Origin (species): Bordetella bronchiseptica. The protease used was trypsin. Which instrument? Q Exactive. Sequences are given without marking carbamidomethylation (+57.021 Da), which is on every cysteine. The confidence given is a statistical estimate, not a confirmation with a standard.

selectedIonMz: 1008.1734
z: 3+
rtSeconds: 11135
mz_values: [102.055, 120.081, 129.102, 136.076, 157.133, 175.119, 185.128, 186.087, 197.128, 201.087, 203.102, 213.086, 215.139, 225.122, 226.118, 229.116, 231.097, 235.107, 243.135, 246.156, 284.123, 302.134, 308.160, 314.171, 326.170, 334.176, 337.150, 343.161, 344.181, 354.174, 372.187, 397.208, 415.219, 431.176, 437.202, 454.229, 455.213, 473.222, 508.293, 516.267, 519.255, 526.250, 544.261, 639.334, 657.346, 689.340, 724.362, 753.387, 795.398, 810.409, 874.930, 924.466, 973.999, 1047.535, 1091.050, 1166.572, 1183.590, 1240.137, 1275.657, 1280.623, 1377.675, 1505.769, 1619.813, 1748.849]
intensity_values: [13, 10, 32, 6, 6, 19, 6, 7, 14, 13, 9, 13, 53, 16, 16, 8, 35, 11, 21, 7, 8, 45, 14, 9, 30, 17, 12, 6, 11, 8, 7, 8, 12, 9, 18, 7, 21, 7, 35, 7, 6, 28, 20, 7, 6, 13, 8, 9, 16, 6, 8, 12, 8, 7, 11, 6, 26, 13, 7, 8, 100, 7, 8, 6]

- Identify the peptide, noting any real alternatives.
  ELTEALGQSFVVENKPGGGSNIATDYVAR 99%

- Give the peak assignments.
  y(1) at 175.12; y(2) at 246.16; y(6) at 724.36; y(7) at 795.40; y(11) at 1166.57; y(13) at 1280.62; y(14) at 1377.68; y(14)++ at 689.34; y(15) at 1505.77; y(15)++ at 753.39; y(16) at 1619.81; y(16)++ at 810.41; y(17) at 1748.85; y(17)++ at 874.93; y(18)++ at 924.47; y(19)++ at 974.00; y(20)++ at 1047.54; y(21)++ at 1091.05; y(23)++ at 1183.59; y(24)++ at 1240.14; y(25)++ at 1275.66; b(2) at 243.14; b(3) at 344.18; b(4) at 473.22; b(5) at 544.26; b(6) at 657.35; y(6)-NH3++ at 354.17; b(2)-H2O at 225.12; b(3)-H2O at 326.17; b(4)-H2O at 455.21; b(5)-H2O at 526.25; b(6)-H2O at 639.33; a(1) at 102.06; a(2) at 215.14; a(5) at 516.27; int AL-CO at 157.13; int AL at 185.13; int GQ at 186.09; int EA at 201.09; int TE-CO at 203.10; int TE-H2O at 213.09; int VE at 229.12; int TE at 231.10; int SF at 235.11; int TEA-H2O at 284.12; int TEA at 302.13; int EAL at 314.17; int SFV at 334.18; int VEN at 343.16; int ENK at 372.19; int LTEA at 415.22; imm F at 120.08; imm Y at 136.08